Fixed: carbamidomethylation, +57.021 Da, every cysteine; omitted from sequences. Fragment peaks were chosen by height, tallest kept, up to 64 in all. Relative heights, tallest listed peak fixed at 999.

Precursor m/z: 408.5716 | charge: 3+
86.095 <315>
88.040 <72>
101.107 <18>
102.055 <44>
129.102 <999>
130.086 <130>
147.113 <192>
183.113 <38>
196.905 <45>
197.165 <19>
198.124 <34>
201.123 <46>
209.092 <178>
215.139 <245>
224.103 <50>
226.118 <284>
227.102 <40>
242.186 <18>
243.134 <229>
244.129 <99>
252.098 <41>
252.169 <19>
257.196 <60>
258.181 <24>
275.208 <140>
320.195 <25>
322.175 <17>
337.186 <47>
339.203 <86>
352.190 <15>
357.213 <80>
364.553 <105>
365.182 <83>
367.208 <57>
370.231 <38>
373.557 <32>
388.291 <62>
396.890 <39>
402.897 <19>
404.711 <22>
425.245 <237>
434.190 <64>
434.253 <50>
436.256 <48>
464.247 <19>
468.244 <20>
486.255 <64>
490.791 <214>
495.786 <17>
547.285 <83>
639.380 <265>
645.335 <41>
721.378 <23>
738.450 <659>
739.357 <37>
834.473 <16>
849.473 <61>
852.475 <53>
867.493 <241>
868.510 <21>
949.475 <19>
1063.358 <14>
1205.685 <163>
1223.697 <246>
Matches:
#1 DKLEVN(-nh3)GPIKK: medium
Marked peaks:
y1	147.113
y2	275.208
y3	388.291
y6	639.380
y6++	320.195
y7	738.450
y8	867.493
y8++	434.253
y9++	490.791
y10+++	370.231
b2	244.129
b3	357.213
b4	486.255
b7	739.357
y1-H2O	129.102
y1-NH3	130.086
y2-H2O	257.196
y2-NH3	258.181
y8-H2O++	425.245
b2-H2O	226.118
b2-NH3	227.102
b3-H2O	339.203
b4-H2O	468.244
a1	88.040
p-NH3+++	402.897
p	1223.697
internal-LE-CO	215.139
internal-KL	242.186
internal-LE	243.134
internal-N(-nh3)GP	252.098
internal-N(-nh3)GPI	365.182
imm. L/I	86.095
imm. K	101.107
imm. E	102.055

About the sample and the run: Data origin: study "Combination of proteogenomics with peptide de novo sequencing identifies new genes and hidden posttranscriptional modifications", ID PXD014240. Sample source (organism): Sordaria macrospora. Recorded for this sample: strain: R19027 (wild type); genotype: wild type; genome: PRJNA391581; material: mycelium; time: 7 days; medium: BMM liquid medium; method: trypsin digestion, pH 8. enzyme=trypsin.